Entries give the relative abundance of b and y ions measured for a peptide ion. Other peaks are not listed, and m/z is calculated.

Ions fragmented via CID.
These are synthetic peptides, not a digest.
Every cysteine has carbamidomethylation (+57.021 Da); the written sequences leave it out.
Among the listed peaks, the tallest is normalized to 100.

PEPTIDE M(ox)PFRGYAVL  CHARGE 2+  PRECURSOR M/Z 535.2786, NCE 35
231.17 5 y2
245.10 2 b2
420.20 20 b7^2
469.73 100 b8^2
548.26 1 b4
678.39 1 y6
768.35 4 b6
825.46 2 y7
839.39 17 b7
938.46 8 b8

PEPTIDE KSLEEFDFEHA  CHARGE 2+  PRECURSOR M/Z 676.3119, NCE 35
216.13 1 b2
227.11 13 y2
294.16 1 b5^2
329.22 1 b3
356.16 2 y3
458.26 5 b4
503.22 23 y4
512.21 2 y8^2
563.26 4 b9^2
568.75 2 y9^2
587.30 12 b5
612.26 3 y10^2
618.25 30 y5
631.79 100 b10^2
734.37 6 b6
765.32 20 y6
849.40 38 b7
894.36 20 y7
996.47 8 b8
1023.41 14 y8
1125.51 54 b9
1136.49 18 y9
1223.52 39 y10

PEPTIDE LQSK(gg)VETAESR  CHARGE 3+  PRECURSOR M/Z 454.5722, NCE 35
175.12 2 y1
231.62 2 y4^2
242.15 35 b2
262.15 20 y2
282.14 16 y5^2
286.16 1 b4^2
329.18 11 b3
335.70 10 b5^2
346.66 4 y6^2
391.19 47 y3
396.20 5 y7^2
400.22 23 b6^2
462.23 22 y4
486.26 17 b8^2
517.27 21 y8^2
560.78 100 y9^2
563.28 45 y5
571.32 5 b4
594.30 2 b10^2
624.81 8 y10^2
670.39 11 b5
692.32 12 y6
791.39 2 y7
799.43 5 b6

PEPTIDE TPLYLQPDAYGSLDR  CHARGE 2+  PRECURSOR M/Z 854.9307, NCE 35
312.19 3 b3
475.26 7 b4
547.28 4 y5
588.34 9 b5
699.34 4 y12^2
710.35 3 y6
716.40 22 b6
755.88 1 y13^2
781.38 8 y7
804.41 3 y14^2
896.41 2 y8
928.48 3 b8
993.46 100 y9
999.51 1 b9
1121.52 29 y10
1162.58 2 b10
1234.61 24 y11
1397.67 9 y12
1510.75 2 y13
1534.74 2 b14

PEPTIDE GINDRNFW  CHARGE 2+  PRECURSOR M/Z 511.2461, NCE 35
171.11 8 b2
205.10 48 y1
285.16 3 b3
352.17 12 y2
400.18 7 b4
409.20 8 b7^2
426.19 30 y6^2
466.21 4 y3
482.74 2 y7^2
556.28 6 b5
622.31 5 y4
670.33 13 b6
737.34 10 y5
817.40 100 b7
851.38 44 y6

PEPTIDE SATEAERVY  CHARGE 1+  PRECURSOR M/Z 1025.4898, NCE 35
389.17 1 b4
437.25 28 y3
460.20 3 b5
566.29 2 y4
589.25 5 b6
637.33 52 y5
745.35 100 b7
766.37 5 y6
844.42 33 b8
867.42 4 y7
938.46 2 y8

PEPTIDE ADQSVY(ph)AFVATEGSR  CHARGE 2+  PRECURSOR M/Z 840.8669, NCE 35
262.15 1 y2
315.13 5 b3
319.17 11 y3
402.16 4 b4
448.22 15 y4
501.23 10 b5
549.26 42 y5
620.30 100 y6
640.29 1 y11^2
683.81 3 y12^2
719.37 42 y7
744.26 11 b6
747.83 17 y13^2
805.35 3 y14^2
815.30 14 b7
866.44 29 y8
937.47 28 y9
962.37 25 b8
1061.43 57 b9
1132.47 25 b10
1180.50 95 y10
1233.52 7 b11
1279.57 16 y11
1362.56 5 b12
1366.60 19 y12
1419.58 3 b13
1506.61 2 b14

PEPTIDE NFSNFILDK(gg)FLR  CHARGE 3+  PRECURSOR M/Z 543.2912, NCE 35
175.12 9 y1
262.12 14 b2
288.20 9 y2
339.21 12 y4^2
349.15 8 b3
396.72 32 y5^2
435.27 20 y3
453.26 40 y6^2
463.19 2 b4
509.81 8 y7^2
583.34 8 y8^2
597.30 2 b9^2
610.26 6 b5
640.36 36 y9^2
677.41 6 y4
683.88 100 y10^2
723.35 6 b6
727.38 2 b11^2
757.41 37 y11^2
792.44 12 y5
836.43 2 b7
905.52 11 y6
951.46 2 b8
1018.60 2 y7

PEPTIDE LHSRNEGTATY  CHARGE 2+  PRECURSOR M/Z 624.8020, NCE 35
182.08 1 y1
251.15 16 b2
283.13 11 y2
338.18 1 b3
354.17 3 y3
448.22 9 b8^2
483.74 37 b9^2
494.28 4 b4
512.24 8 y5
534.27 100 b10^2
568.26 12 y10^2
608.33 7 b5
737.37 9 b6
794.39 4 b7
895.44 11 b8
911.42 3 y8
966.48 20 b9
998.45 25 y9

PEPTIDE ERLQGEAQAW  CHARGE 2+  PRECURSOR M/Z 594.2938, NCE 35
205.10 42 y1
276.13 43 y2
286.15 4 b2
392.70 3 b7^2
399.24 6 b3
404.19 10 y3
456.73 18 b8^2
475.23 32 y4
492.25 100 b9^2
527.29 27 b4
529.77 4 y9^2
661.29 18 y6
713.36 30 b6
784.39 23 b7
789.35 6 y7
902.44 6 y8
912.45 59 b8
983.49 88 b9

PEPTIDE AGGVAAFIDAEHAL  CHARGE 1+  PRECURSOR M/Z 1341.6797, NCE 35
540.28 3 y5
574.30 2 b7
655.30 5 y6
687.38 3 b8
768.39 4 y7
802.41 3 b9
873.45 3 b10
915.46 4 y8
986.49 5 y9
1002.49 8 b11
1057.53 6 y10
1139.55 55 b12
1156.60 2 y11
1210.59 100 b13
1213.62 7 y12

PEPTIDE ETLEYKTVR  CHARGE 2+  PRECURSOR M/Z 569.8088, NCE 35
175.12 10 y1
333.70 10 y5^2
375.24 40 y3
454.76 80 y7^2
473.22 10 b4
503.33 40 y4
505.29 60 y8^2
666.39 100 y5
795.44 50 y6
908.52 20 y7

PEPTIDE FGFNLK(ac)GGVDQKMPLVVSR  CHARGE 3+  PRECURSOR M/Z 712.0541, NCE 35
262.15 3 y2
335.72 9 y6^2
352.17 3 b3
361.22 3 y3
375.20 2 b6^2
401.24 2 y7^2
432.22 2 b8^2
460.29 5 y4
465.28 5 y8^2
466.21 6 b4
529.31 16 y9^2
573.37 6 y5
579.29 8 b5
586.83 15 y10^2
603.30 4 b11^2
636.36 7 y11^2
664.87 5 y12^2
667.35 3 b12^2
670.42 66 y6
693.38 100 y13^2
732.87 16 b13^2
749.40 13 b6
778.43 78 y14^2
781.40 3 b14^2
801.47 15 y7
806.42 4 b7
834.98 39 y15^2
837.94 3 b15^2
863.44 3 b8
887.47 5 b16^2
892.00 53 y16^2
929.56 3 y8
937.01 4 b17^2
962.51 10 b9
965.53 16 y17^2
980.52 2 b18^2
994.04 7 y18^2
1057.62 3 y9
1077.54 16 b10
1205.59 3 b11
1333.69 1 b12
1464.73 2 b13